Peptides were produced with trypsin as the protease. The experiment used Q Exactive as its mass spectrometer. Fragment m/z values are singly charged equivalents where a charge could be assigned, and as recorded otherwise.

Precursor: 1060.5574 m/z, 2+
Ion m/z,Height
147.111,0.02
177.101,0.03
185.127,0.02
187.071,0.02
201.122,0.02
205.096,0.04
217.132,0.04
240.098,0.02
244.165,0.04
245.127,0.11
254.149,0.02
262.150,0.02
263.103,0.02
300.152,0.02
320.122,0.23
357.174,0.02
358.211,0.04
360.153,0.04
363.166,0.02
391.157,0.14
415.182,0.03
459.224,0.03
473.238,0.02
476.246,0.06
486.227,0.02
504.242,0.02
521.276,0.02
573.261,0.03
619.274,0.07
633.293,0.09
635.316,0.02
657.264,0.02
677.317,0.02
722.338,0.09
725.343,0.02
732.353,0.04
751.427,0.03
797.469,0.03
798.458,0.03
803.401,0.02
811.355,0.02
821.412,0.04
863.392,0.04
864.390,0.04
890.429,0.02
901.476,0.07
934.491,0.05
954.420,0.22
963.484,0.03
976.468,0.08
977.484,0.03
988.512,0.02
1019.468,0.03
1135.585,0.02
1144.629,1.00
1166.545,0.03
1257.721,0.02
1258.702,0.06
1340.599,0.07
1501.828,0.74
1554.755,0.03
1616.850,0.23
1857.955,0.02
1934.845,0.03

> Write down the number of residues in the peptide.
A total of 19 residues.

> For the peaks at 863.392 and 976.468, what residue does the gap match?
Spacing 113.076 -> leucine or isoleucine (L/I), residue mass 113.084.

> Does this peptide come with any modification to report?
The answer is no.

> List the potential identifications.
{"GFDALDPFIPILVSNYNPK": "99%"}

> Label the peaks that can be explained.
147.111 = y1, 177.101 = a2, 185.127 = internal-AL, 187.071 = internal-DA, 205.096 = b2, 217.132 = internal-PF-CO, 244.165 = y2, 245.127 = internal-PF, 263.103 = internal-FD, 300.152 = internal-DAL, 320.122 = b3, 358.211 = y3, 360.153 = internal-DPF, 363.166 = a4, 391.157 = b4, 415.182 = internal-DALD, 473.238 = internal-LDPF, 476.246 = a5, 486.227 = b5-H2O, 504.242 = b5, 521.276 = y4, 619.274 = b6, 635.316 = y5, 722.338 = y6, 751.427 = y13²⁺, 803.401 = y7-H2O, 821.412 = y7, 863.392 = b8, 864.390 = b8 13C, 934.491 = y8, 976.468 = b9, 1144.629 = y10, 1257.721 = y11, 1501.828 = y13, 1616.850 = y14

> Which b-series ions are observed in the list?
b2, b3, b4, b5, b6, b8 and b9.

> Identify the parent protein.
Small ribosomal subunit protein mS29 (DAP3, P51398), residues 333 to 351.

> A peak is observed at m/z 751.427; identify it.
Peak m/z 751.427 -> y13²⁺: the last 13 residues (PFIPILVSNYNPK), charge 2+.